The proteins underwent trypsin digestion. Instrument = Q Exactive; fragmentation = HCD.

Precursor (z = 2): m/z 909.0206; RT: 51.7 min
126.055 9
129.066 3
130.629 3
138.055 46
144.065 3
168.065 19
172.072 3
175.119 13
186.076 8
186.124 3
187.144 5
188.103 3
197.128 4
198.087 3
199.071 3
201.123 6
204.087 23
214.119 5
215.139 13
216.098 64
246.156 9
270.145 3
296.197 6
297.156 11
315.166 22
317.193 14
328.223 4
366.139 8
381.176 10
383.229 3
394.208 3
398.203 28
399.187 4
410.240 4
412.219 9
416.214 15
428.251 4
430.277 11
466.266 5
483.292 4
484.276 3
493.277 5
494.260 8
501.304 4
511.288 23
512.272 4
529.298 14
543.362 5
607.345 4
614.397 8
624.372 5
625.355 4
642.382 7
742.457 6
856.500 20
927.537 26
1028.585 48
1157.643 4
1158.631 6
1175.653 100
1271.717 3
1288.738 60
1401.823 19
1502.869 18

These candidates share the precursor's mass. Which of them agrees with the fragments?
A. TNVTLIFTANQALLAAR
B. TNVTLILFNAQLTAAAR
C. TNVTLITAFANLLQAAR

Candidate A.

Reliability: almost certain
Fragment assignments:
* 175.119 = y1
* 186.124 = internal NV-CO
* 187.144 = internal TL-CO
* 188.103 = a2
* 197.128 = internal TL-H2O
* 198.087 = b2-H2O
* 199.071 = b2-NH3
* 201.123 = internal VT
* 214.119 = internal NV
* 215.139 = internal TL
* 216.098 = b2
* 246.156 = y2
* 297.156 = b3-H2O
* 315.166 = b3
* 317.193 = y3
* 328.223 = internal TLI
* 398.203 = b4-H2O
* 399.187 = b4-NH3
* 416.214 = b4
* 428.251 = internal NVTL
* 430.277 = y4
* 501.304 = a5
* 511.288 = b5-H2O
* 512.272 = b5-NH3
* 529.298 = b5
* 543.362 = y5
* 614.397 = y6
* 624.372 = b6-H2O
* 625.355 = b6-NH3
* 642.382 = b6
* 742.457 = y7
* 856.500 = y8
* 927.537 = y9
* 1028.585 = y10
* 1157.643 = y11-H2O
* 1158.631 = y11-NH3
* 1175.653 = y11
* 1271.717 = y12-NH3
* 1288.738 = y12
* 1401.823 = y13
* 1502.869 = y14